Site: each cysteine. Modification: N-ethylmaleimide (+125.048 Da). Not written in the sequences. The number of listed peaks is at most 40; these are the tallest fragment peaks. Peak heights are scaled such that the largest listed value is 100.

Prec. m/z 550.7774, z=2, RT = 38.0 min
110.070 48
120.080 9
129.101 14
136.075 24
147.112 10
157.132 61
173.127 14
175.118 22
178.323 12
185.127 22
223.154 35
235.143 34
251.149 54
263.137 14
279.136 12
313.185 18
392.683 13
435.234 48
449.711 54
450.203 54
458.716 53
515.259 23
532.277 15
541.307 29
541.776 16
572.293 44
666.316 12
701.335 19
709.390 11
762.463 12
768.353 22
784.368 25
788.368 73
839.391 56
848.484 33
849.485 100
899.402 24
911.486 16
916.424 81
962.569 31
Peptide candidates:
#1 AIQSEHPYR: 0.99
Modified residues: none; Monoisotopic mass: 1099.5411 Da; Precursor error: -0.7 ppm; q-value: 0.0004; Neutral mass: 1099.540 Da; Peptide ends: one end was not made by the enzyme; Order not shown by the fragments: P7-Y8
Matched peaks: 175.12 y1, 435.23 y3, 572.29 y4, 701.34 y5, 788.37 y6, 916.42 y7, 458.72 y7 2+, 515.26 y8 2+, 185.13 b2, 313.19 b3, 666.32 b6, 899.40 y7-NH3, 449.71 y7-H2O 2+, 450.20 y7-NH3 2+, 157.13 a2, 541.78 parent-H2O 2+, 110.07 imm H, 136.08 imm Y

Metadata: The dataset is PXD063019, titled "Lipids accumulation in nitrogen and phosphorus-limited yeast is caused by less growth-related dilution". Organisms in this study: Yarrowia lipolytica and Rhodotorula toruloides. Sample conditions: strain: IFO0880; material: cells; method: label-free data-dependent acquisition, Orbitrap Fusion Lumos. Proteins were digested with trypsin. Fragmentation method: HCD.